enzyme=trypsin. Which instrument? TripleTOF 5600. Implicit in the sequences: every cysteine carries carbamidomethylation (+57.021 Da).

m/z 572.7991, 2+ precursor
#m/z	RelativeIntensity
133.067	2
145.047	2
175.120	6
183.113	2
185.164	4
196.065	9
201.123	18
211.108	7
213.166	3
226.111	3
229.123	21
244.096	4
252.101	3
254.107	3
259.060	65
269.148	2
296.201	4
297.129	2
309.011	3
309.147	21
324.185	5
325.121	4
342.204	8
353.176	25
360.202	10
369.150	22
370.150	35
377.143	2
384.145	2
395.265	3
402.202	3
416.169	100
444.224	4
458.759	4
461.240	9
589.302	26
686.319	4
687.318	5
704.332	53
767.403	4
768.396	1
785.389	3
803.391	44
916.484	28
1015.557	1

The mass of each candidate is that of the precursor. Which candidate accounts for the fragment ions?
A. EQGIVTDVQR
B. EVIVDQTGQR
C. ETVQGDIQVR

(B)
In terms of matched b and y ions, the counts are 2 for A, 11 for B and 2 for C.

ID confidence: 0.99
Peak assignments: y1 = 175.120 | a2 = 201.123 | b2-H2O = 211.108 | b3 = 342.204 | y3 = 360.202 | y7^2 = 402.202 | y4-NH3 = 444.224 | y4 = 461.240 | y5 = 589.302 | y6-H2O = 686.319 | y6-NH3 = 687.318 | y6 = 704.332 | b7-H2O = 767.403 | b7 = 785.389 | y7 = 803.391 | y8 = 916.484 | y9 = 1015.557